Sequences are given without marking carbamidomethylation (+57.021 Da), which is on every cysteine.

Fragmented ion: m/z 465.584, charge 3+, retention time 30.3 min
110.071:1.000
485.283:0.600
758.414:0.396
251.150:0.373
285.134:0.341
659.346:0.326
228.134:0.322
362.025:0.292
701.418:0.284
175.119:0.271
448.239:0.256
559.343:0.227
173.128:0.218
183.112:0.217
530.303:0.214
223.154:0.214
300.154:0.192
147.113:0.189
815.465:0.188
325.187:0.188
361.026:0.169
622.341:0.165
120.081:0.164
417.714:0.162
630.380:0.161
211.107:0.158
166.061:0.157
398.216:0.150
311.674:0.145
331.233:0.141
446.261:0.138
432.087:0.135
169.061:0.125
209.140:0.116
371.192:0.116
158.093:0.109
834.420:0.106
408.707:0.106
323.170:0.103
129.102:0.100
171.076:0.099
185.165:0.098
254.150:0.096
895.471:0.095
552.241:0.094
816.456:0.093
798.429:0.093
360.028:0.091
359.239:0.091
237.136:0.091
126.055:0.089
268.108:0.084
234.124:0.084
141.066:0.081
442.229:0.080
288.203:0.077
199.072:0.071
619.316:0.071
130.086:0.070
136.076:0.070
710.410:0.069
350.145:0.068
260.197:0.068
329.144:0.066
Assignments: {"110.071": "imm(H)", "158.093": "y1-NH3", "169.061": "b2-H2O", "175.119": "y1", "288.203": "y2", "359.239": "y3", "448.239": "y8^2", "530.303": "y5", "619.316": "b6-H2O", "659.346": "y6", "758.414": "y7", "895.471": "y8"}
Likeliest peptide: EGSLLHVEGNALR (secure)
Modifications: none; Formula: C59H99N19O20; Monoisotopic mass: 1393.7314 Da; Explained intensity: 27%; Cleavages seen: 7 of 12; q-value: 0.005; Neutral mass: 1393.730 Da

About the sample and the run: Proteolysis: trypsin. Acquisition: HCD on Q Exactive.